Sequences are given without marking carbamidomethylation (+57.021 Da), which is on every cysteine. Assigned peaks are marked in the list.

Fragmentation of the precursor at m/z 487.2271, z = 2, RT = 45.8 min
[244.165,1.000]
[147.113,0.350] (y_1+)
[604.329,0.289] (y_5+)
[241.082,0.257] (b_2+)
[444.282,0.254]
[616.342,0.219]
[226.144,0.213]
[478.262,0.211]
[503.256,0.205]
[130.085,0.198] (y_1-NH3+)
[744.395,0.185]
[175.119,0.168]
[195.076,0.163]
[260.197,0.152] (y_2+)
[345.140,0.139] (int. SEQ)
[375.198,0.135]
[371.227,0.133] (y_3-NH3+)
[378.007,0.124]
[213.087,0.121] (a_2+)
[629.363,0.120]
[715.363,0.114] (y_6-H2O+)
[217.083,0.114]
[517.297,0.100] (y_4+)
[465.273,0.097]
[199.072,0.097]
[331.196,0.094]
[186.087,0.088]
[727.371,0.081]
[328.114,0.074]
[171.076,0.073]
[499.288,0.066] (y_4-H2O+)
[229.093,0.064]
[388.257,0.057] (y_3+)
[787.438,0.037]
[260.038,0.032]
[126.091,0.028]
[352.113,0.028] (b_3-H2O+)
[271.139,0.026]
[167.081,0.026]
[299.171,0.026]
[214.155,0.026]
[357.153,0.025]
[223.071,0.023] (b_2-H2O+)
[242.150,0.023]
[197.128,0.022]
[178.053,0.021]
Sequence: [Gln->pyro-Glu]-QEESEQIK
Probability: 99%
Chemical formula: C40H64N10O18
Calculated monoisotopic mass: 972.4400 Da
Intensity explained: 33%
Bond coverage: 6 of 7
Taxon: Homo sapiens
Precursor neutral mass: 972.440 Da

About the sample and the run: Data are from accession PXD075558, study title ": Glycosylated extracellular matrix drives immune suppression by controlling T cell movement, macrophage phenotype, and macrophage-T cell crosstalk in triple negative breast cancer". This one is from Homo sapiens. The digesting enzyme was trypsin. MS/MS acquired on Q Exactive.